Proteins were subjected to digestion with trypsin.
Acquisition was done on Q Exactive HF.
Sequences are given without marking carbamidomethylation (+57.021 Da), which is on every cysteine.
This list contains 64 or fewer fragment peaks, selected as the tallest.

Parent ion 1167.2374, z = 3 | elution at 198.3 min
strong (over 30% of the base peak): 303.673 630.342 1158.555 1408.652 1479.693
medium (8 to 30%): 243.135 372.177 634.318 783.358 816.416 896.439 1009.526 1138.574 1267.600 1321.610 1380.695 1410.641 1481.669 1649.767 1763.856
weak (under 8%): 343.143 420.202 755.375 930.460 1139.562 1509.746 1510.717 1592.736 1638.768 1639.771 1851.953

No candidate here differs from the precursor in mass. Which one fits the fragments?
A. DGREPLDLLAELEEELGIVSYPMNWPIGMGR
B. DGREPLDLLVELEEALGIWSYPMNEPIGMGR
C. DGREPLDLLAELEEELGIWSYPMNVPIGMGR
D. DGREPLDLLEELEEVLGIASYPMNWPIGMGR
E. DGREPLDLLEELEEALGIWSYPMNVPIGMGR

D; DGREPLDLLEELEEVLGIASYPMNWPIGMGR.

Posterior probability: 0.90
Annotation: 243.135 internal LE | 343.143 internal PMN | 372.177 internal LEE | 420.202 y4 | 630.342 y6 | 634.318 b11^2 | 755.375 b13^2 | 783.358 b7 | 816.416 y7 | 896.439 b8 | 930.460 y8 | 1009.526 b9 | 1138.574 b10 | 1158.555 y10 | 1267.600 b11 | 1321.610 y11 | 1380.695 b12 | 1408.652 y12 | 1479.693 y13 | 1509.746 b13 | 1638.768 b14 | 1639.771 b14 13C | 1649.767 y15